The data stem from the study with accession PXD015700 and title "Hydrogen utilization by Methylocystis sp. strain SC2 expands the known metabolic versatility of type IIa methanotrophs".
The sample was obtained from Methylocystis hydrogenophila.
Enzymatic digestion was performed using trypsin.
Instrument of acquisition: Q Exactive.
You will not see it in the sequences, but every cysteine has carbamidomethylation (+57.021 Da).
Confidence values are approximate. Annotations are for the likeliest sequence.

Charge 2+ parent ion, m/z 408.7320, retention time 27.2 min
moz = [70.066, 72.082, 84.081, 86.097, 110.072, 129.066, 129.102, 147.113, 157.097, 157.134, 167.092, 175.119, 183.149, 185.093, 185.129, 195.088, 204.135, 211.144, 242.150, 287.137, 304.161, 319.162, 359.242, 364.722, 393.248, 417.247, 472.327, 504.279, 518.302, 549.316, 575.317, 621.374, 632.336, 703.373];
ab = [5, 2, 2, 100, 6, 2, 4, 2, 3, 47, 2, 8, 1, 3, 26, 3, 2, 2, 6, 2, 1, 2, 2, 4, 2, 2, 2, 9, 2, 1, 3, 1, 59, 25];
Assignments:
175.119  y1 +R
304.161  y2 +E
417.247  y3 +L
504.279  y4 +S
575.317  y5 +A
632.336  y6 +G
703.373  y7 +A
185.129  b2 +LA
242.150  b3 +G
287.137  y2-NH3
157.134  a2
129.066  internal AG
86.097  imm(L/I)
Interpretation: LAGASLER (confidence 0.99)
Modifications: none
Calculated mass: 815.4501 Da
Matched intensity: 85%
Observed mass: 815.449 Da
Residues whose order the peaks leave open: none